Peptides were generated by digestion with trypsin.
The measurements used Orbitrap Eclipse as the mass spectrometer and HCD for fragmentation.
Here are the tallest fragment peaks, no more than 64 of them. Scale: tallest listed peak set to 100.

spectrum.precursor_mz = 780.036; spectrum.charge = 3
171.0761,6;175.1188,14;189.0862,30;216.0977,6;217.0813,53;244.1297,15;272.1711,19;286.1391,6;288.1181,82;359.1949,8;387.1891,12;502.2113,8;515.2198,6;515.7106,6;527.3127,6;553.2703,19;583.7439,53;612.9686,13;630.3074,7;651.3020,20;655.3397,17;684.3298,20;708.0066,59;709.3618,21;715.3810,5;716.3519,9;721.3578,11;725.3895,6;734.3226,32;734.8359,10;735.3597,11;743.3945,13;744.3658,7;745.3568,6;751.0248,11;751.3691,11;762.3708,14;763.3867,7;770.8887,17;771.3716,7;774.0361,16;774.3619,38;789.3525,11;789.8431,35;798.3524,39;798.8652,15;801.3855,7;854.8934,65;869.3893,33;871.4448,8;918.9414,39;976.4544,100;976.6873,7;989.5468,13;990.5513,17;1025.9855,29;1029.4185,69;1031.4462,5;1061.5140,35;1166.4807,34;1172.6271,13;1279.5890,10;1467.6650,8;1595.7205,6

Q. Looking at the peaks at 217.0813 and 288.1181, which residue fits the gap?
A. The residue mass of alanine (A) is 71.0371, which matches the gap of 71.0368.

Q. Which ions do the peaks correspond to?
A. 175.1188 [y1], 553.2703 [y4], 709.3618 [y6], 869.3893 [y7], 1029.4185 [y8], 515.2198 [y8++], 1166.4807 [y9], 583.7439 [y9++], 1279.5890 [y10], 1467.6650 [y12], 734.3226 [y12++], 1595.7205 [y13], 798.3524 [y13++], 854.8934 [y14++], 918.9414 [y15++], 976.4544 [y16++], 1025.9855 [y17++], 684.3298 [y17+++], 1061.5140 [y18++], 708.0066 [y18+++], 751.0248 [y19+++], 217.0813 [b2], 288.1181 [b3], 387.1891 [b4], 502.2113 [b5], 630.3074 [b6], 743.3945 [b7], 871.4448 [b8], 1172.6271 [b11], 655.3397 [b12++], 735.3597 [b13++], 789.3525 [y13-H2O++], 789.8431 [y13-NH3++], 725.3895 [b7-H2O], 189.0862 [a2], 774.0361 [precursor-H2O+++], 774.3619 [precursor-NH3+++], 216.0977 [int. QS], 244.1297 [int. DK], 286.1391 [int. AVD]

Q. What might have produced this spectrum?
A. SEAVDKIQSTLHC(cam)C(cam)GVTNYR
Match probability: 0.99
Runners-up: none